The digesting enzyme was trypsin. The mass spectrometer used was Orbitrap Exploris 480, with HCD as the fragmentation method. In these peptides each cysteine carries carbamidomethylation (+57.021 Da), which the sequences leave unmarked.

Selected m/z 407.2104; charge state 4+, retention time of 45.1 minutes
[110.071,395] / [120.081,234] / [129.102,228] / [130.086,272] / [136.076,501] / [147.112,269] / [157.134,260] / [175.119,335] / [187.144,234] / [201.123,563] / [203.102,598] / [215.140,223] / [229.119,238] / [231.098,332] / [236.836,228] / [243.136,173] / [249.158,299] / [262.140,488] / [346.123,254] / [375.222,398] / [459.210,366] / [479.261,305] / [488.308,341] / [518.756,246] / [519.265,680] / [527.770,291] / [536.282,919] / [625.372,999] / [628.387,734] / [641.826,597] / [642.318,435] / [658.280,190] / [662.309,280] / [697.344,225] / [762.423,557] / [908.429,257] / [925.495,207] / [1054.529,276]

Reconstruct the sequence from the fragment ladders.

With m/z 407.2104 and charge 4+, the precursor has a neutral mass of 1624.812 Da.

y series, C-terminal end first, starting from the mass of water plus a proton (19.018):
y1 147.112: +128.094 = K
y2 262.140: +115.028 = D
y3 375.222: +113.082 = L/I
y4 488.308: +113.086 = L/I
y5 625.372: +137.064 = H
y6 762.423: +137.051 = H
y7 925.495: +163.072 = Y
y8 1054.529: +129.034 = E
Interval from the last y ion to the full peptide (MH+): 571.29 = a stretch that the mass alone does not identify

b ladder, read from the N-terminal end, beginning with a proton (1.007):
b2 215.140: +214.133 = a gap (could be L/I + T, in either order)
b4 459.210: +244.070 = a gap (could be D + E, or M(+15.99) + P, in either order)

Joining the ladders at b 459.210 and y 1054.529: 113.09 = L/I

What the steps support is [214.133 Da][244.070 Da]LEYHHLLDK; they leave the rest open. Read L as L or I.

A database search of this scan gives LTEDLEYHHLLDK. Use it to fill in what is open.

214.133 Da is LT, whose residues add up to 214.132.
244.070 Da is ED, whose residues add up to 244.070.
Calculated mass 1624.810 Da; observed 1624.812 Da.

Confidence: secure, 99%
Interpreted peaks: 110.07 imm(H) | 129.10 y1-H2O | 130.09 y1-NH3 | 136.08 imm(Y) | 147.11 y1 | 187.14 a2 | 201.12 DL-CO internal | 203.10 TE-CO internal | 215.14 b2 | 229.12 DL internal | 231.10 TE internal | 243.14 LE internal | 262.14 y2 | 346.12 TED internal | 375.22 y3 | 459.21 b4 | 479.26 HLLD internal | 488.31 y4 | 518.76 y8-H2O^2 | 519.27 y8-NH3^2 | 527.77 y8^2 | 625.37 y5 | 641.83 y10^2 | 697.34 y11-H2O^2 | 762.42 y6 | 925.50 y7 | 1054.53 y8